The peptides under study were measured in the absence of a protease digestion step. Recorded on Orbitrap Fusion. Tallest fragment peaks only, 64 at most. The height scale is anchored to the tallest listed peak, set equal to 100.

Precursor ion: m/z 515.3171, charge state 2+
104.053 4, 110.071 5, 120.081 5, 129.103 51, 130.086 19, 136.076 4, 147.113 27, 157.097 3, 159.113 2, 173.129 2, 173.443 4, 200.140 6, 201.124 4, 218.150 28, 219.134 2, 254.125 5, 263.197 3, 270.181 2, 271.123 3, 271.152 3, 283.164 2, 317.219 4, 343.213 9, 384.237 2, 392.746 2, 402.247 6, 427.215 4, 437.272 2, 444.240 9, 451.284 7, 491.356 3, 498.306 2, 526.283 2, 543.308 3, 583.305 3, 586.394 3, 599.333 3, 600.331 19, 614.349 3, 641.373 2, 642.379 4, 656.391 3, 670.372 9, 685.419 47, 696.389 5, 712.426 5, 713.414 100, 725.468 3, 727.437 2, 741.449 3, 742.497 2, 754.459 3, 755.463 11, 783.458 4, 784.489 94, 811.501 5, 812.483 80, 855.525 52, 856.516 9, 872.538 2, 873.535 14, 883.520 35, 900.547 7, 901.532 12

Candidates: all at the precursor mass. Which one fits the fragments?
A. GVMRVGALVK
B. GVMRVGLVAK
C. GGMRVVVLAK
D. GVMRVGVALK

B, i.e. GVMRVGLVAK. Tally of matched b and y ions: 10 for A, 14 for B, 5 for C and 10 for D.

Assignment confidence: high, 99%
Fragment ions: 104.053 = imm. M; 129.103 = a2; 130.086 = y1-NH3; 147.113 = y1; 157.097 = b2; 200.140 = y2-H2O; 201.124 = y2-NH3; 218.150 = y2; 270.181 = internal VGL; 317.219 = y3; 427.215 = b4-NH3; 437.272 = y8^2+; 444.240 = b4; 526.283 = b5-NH3; 543.308 = b5; 583.305 = b6-NH3; 586.394 = y6; 600.331 = b6; 685.419 = a7; 696.389 = b7-NH3; 713.414 = b7; 725.468 = y7-NH3; 742.497 = y7; 784.489 = a8; 812.483 = b8; 855.525 = a9; 856.516 = y8-NH3; 873.535 = y8; 883.520 = b9